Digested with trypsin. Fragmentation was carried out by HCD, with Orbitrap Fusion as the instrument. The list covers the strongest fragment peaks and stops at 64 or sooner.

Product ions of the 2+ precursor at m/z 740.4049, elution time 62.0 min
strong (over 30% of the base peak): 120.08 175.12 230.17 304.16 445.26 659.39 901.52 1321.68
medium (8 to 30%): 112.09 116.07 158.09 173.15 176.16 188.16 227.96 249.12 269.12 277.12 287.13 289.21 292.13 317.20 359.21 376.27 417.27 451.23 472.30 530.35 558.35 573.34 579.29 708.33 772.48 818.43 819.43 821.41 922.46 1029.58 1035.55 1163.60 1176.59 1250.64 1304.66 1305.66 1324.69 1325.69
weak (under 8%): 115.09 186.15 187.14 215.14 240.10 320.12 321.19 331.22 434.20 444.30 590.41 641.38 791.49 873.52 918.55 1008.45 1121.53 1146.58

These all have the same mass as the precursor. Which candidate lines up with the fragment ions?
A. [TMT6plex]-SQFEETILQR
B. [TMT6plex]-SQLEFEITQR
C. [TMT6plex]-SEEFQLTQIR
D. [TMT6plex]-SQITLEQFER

Option D: [TMT6plex]-SQITLEQFER. The number of matched b and y ions is 5 for A, 7 for B, 3 for C and 16 for D.

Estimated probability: 0.99
Fragment ions:
- 175.12: y1
- 304.16: y2
- 451.23: y3
- 579.29: y4
- 708.33: y5
- 821.41: y6
- 922.46: y7
- 1035.55: y8
- 1163.60: y9
- 317.20: b1
- 445.26: b2
- 558.35: b3
- 659.39: b4
- 772.48: b5
- 901.52: b6
- 1029.58: b7
- 158.09: y1-NH3
- 287.13: y2-NH3
- 434.20: y3-NH3
- 1146.58: y9-NH3
- 641.38: b4-H2O
- 289.21: a1
- 417.27: a2
- 530.35: a3
- 873.52: a6
- 187.14: int. IT-CO
- 215.14: int. IT
- 249.12: int. FE-CO
- 277.12: int. FE
- 112.09: imm(R-NH3)
- 120.08: imm(F)
- 230.17: whole tag